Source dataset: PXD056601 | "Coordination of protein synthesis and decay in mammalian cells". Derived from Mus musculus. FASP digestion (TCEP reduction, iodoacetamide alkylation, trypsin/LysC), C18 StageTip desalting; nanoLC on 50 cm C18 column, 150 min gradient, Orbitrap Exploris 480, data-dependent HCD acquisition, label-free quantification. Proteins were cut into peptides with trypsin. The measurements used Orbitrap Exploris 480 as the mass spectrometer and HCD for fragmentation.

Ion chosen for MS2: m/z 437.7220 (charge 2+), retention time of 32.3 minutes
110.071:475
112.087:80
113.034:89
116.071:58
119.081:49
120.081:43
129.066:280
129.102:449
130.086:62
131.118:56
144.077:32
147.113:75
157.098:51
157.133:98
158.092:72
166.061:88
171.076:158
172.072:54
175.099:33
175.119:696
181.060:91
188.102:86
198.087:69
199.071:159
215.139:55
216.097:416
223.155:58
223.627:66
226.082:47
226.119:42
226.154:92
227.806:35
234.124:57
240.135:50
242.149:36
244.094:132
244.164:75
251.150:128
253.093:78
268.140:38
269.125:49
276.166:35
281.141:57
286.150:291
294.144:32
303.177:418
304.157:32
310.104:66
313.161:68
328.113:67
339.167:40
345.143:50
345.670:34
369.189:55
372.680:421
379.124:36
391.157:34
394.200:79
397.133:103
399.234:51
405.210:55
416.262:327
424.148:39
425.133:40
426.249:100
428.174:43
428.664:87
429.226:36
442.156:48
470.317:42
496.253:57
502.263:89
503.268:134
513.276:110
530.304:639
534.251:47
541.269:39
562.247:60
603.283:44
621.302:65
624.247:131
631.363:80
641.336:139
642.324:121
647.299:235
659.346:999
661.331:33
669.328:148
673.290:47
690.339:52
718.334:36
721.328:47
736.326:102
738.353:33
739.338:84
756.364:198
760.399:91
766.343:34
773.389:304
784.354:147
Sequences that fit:
1. TNENIQR, 98%
Modified residues: none
Elemental formula: C34H59N13O14
Calculated mass: 873.4304 Da
Error: -1.1 ppm
Intensity explained: 46%
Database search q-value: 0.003
Peak assignments:
175.119: y1
303.177: y2
416.262: y3
530.304: y4
659.346: y5
773.389: y6
216.097: b2
345.143: b3
158.092: y1-17
286.150: y2-17
399.234: y3-17
513.276: y4-17
641.336: y5-18
642.324: y5-17
756.364: y6-17
198.087: b2-18
199.071: b2-17
328.113: b3-17
442.156: b4-17
188.102: a2
226.082: internal NE-18
242.149: internal IQ
244.094: internal NE
112.087: Imm-R-17